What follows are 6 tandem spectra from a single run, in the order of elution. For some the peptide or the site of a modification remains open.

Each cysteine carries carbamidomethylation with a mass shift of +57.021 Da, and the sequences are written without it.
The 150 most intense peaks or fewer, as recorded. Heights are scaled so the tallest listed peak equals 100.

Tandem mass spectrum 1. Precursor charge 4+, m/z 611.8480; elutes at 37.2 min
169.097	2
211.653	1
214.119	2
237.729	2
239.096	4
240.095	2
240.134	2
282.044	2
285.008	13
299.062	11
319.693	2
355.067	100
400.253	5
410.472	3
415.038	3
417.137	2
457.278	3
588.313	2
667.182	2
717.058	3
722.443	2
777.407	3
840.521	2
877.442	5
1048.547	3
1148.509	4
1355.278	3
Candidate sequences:
1. AKPAAAKGVYVKNVAVTSTMGPGVK | low
Peak labels:
m/z 877.44: y(9)
m/z 400.25: y(4)
m/z 457.28: y(5)
m/z 588.31: y(6)

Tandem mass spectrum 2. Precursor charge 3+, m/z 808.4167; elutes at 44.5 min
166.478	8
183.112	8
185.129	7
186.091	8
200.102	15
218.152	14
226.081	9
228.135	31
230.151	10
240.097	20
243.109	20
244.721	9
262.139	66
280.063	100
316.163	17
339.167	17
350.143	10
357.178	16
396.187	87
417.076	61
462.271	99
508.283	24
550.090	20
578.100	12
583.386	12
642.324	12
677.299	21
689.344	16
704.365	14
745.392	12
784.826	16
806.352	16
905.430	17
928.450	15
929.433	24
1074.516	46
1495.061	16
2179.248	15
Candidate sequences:
1. QGGLGIIHKNMSIEQQAEQVDK | low
Peak labels:
m/z 396.19: b(5)-NH3
m/z 262.14: y(2)
m/z 1074.52: y(9)
m/z 228.14: internal GGL
m/z 508.28: b(6)-H2O
m/z 243.11: b(3)
m/z 339.17: b(4)-NH3
m/z 357.18: internal EQV
m/z 689.34: y(6)
m/z 928.45: y(8)-NH3
m/z 226.08: b(3)-NH3
m/z 186.09: b(2)

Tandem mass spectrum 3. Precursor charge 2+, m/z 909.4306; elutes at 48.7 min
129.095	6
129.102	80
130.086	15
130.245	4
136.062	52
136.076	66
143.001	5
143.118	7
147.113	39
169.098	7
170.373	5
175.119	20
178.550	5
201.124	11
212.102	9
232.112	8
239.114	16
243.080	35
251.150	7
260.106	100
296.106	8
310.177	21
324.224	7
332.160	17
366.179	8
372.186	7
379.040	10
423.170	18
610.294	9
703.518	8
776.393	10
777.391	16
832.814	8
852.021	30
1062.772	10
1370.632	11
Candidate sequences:
1. VCYFTSNGITHIDYK | fairly high
Modifications: only the fixed ones | Cleavages seen: 5 of 14 | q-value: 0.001
Peak labels:
m/z 260.11: b(2)
m/z 129.10: y(1)-H2O
m/z 136.08: Imm-Y
m/z 147.11: y(1)
m/z 310.18: y(2)
m/z 423.17: b(3)
m/z 130.09: y(1)-NH3
m/z 776.39: y(6)
m/z 366.18: internal HID
m/z 232.11: a(2)
m/z 372.19: internal SNGI

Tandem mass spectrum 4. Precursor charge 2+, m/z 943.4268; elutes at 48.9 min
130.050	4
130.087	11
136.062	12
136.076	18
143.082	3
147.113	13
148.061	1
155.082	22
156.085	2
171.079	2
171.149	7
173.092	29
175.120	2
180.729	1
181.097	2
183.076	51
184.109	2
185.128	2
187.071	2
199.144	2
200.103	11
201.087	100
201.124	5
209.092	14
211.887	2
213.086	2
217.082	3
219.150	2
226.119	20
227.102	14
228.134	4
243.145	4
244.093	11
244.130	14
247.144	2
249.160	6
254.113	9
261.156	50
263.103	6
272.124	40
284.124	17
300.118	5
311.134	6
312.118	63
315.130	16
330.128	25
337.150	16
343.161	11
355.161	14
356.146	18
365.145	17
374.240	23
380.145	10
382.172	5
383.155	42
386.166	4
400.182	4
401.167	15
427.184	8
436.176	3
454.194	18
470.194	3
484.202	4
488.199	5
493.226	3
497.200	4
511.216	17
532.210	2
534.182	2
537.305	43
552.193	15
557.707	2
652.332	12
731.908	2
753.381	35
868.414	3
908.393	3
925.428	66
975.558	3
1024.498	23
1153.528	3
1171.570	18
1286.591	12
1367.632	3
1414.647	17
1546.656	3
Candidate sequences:
1. EAEAAGADFVGDTDYINK | high
Modifications: none | Cleavages seen: 15 of 17 | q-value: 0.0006
Peak labels:
m/z 201.09: b(2)
m/z 925.43: y(8)
m/z 312.12: b(3)-H2O
m/z 183.08: b(2)-H2O
m/z 261.16: y(2)
m/z 537.31: y(4)
m/z 383.16: b(4)-H2O
m/z 272.12: internal AEA
m/z 753.38: y(6)
m/z 173.09: a(2)
m/z 330.13: b(3)
m/z 1024.50: y(9)
m/z 374.24: y(3)
m/z 136.08: Imm-Y
m/z 454.19: b(5)-H2O
m/z 1171.57: y(10)
m/z 511.22: b(6)-H2O
m/z 1414.65: y(13)
m/z 315.13: internal AGAD
m/z 401.17: b(4)
m/z 244.13: y(2)-NH3
m/z 147.11: y(1)
m/z 1286.59: y(11)
m/z 652.33: y(5)
m/z 343.16: internal AEAA
m/z 244.09: internal GAD
m/z 200.10: internal AAG
m/z 130.09: y(1)-NH3
m/z 380.15: internal TDY
m/z 254.11: internal AEA-H2O
m/z 263.10: internal DF
m/z 228.13: internal IN
m/z 243.15: y(2)-H2O
m/z 868.41: y(7)
m/z 143.08: internal AA
m/z 217.08: internal DT
m/z 908.39: y(8)-NH3
m/z 219.15: internal FV-CO
m/z 247.14: internal FV
m/z 187.07: internal AD

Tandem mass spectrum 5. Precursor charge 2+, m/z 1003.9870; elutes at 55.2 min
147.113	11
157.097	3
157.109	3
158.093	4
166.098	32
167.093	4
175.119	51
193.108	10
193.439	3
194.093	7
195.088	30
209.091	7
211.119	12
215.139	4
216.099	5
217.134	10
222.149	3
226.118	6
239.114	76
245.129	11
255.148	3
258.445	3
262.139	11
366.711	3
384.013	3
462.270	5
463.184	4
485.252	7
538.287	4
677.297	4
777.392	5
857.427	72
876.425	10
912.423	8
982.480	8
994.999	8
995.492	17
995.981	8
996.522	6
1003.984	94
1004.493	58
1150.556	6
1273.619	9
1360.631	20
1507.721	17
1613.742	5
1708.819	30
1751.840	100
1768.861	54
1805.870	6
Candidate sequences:
1. HTPFFSNYRPQFYFR | fairly high
Modifications: none | Cleavages seen: 4 of 14 | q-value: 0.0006
Peak labels:
m/z 1751.84: y(13)-NH3
m/z 1003.98: p^2
m/z 239.11: b(2)
m/z 857.43: y(6)
m/z 1004.49: p^2 isotope
m/z 1768.86: y(13)
m/z 175.12: y(1)
m/z 1507.72: y(11)-NH3
m/z 211.12: a(2)
m/z 245.13: internal PF
m/z 217.13: internal PF-CO
m/z 876.43: y(13)-NH3^2
m/z 1273.62: y(9)-NH3
m/z 485.25: y(3)
m/z 226.12: internal PQ
m/z 158.09: y(1)-NH3
m/z 157.11: y(1)-H2O

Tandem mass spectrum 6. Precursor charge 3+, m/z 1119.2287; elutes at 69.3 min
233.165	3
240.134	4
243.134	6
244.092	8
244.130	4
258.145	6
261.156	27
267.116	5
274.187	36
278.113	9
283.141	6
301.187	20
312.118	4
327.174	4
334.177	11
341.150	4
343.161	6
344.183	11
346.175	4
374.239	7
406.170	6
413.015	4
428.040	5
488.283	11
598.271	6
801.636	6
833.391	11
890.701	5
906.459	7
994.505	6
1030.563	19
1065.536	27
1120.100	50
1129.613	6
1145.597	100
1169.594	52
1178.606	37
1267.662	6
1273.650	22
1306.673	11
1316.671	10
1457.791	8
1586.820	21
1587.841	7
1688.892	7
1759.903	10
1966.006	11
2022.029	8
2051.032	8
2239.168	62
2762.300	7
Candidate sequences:
1. YNQLLRIEDQLAETAQYHGINSFYNLNK | fairly high
Modifications: none | Cleavages seen: 10 of 27 | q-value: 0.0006
Peak labels:
m/z 1145.60: b(9)
m/z 1169.59: y(10)
m/z 261.16: y(2)
m/z 1273.65: b(10)
m/z 1586.82: b(13)
m/z 1030.56: b(8)
m/z 488.28: y(4)
m/z 278.11: b(2)
m/z 244.09: internal DQ
m/z 374.24: y(3)
m/z 406.17: b(3)
m/z 243.13: internal IE
m/z 244.13: y(2)-NH3

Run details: Proteomics-type runs of Bacillus samples. Conditions of this sample: organism: Bacillus sp. The proteins had been digested by trypsin.